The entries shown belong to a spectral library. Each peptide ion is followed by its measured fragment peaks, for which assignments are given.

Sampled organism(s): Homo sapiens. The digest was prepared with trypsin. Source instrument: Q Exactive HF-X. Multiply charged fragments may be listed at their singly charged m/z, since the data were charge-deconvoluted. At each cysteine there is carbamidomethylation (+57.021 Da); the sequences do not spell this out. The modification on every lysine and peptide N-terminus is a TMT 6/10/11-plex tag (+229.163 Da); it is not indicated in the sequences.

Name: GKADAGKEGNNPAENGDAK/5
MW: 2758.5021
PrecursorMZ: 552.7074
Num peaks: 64
102.055 2 E immonium
105.066 1
110.071 15
136.076 4
175.119 5
213.823 9
213.832 6
226.406 1
230.170 14 tag ion
248.181 32
252.061 2
301.634 2
304.162 3
376.275 15 y1
415.761 7 b4++
429.245 1
433.297 2
447.313 12 y2
482.261 2
483.294 2
501.303 3 b9+++
516.899 2
535.645 2
537.553 2
548.249 1
562.341 4 y3
572.792 1 y9++
601.344 1
605.903 2
607.801 2
619.361 3 y4
621.136 2
623.696 2
624.364 2
633.363 4 b13+++
634.111 1
676.375 4 b14+++
677.400 2
677.919 2
686.694 2
704.890 4
730.407 2
733.402 4 y5
749.917 2
786.932 2
804.529 1
865.493 2 b11++
990.934 1
1116.353 1
1291.525 1
1315.831 9 b7
1444.873 8 b8
1615.939 30 b10
1634.668 2
1655.853 5
1655.946 58
1701.985 16 a11
1712.951 8 b11-NH3
1729.980 100 b11
1828.034 5
2007.513 2
2297.850 2
2581.047 2
2810.338 2
Conf.: near certain

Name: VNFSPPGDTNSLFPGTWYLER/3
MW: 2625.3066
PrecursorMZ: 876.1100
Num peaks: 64
110.071 8
120.081 29 F immonium
136.076 7 Y immonium
155.081 9 int(PG)
159.092 7 W immonium
175.119 26 y1
183.149 4
202.082 6 int(NS)
216.098 5 int(TN)
230.170 41 tag ion
238.119 5 int(PGT-H2O)
243.134 4 int(LE)
248.181 15
252.134 4 int(PPG)
256.129 10 int(PGT)
270.108 6 int(PGD)
285.119 7 int(TNS-H2O)
301.207 5
301.244 7 a1
303.129 5 int(TNS)
304.161 5 y2
329.239 14 b1
367.161 25 int(PPGD)
376.276 17
400.275 6
414.214 4
417.246 6 y3
442.209 5 int(PGTW)
443.281 19 b2
450.197 7
468.209 6 int(PPGDT)
513.362 5
562.356 12 a3
577.277 5
580.309 10 y4
582.251 7 int(PPGDTN)
590.350 31 b3
607.283 6
649.387 13 a4
651.274 14
659.372 35 b4-H2O
669.284 7
677.382 100 b4
712.435 5
728.430 7
756.425 4 b5-H2O
766.389 9 y5
867.437 5 y6
871.509 4
924.459 16 y7
929.506 4
1003.500 6 y8-H2O
1004.488 5 y8-NH3
1021.511 92 y8
1043.536 16 b8
1144.584 11 b9
1168.579 30 y9
1282.666 6
1310.628 5
1327.647 15 b11-H2O
1345.657 12 b11
1368.694 4 y11
1753.057 9
2640.379 5
Conf.: near certain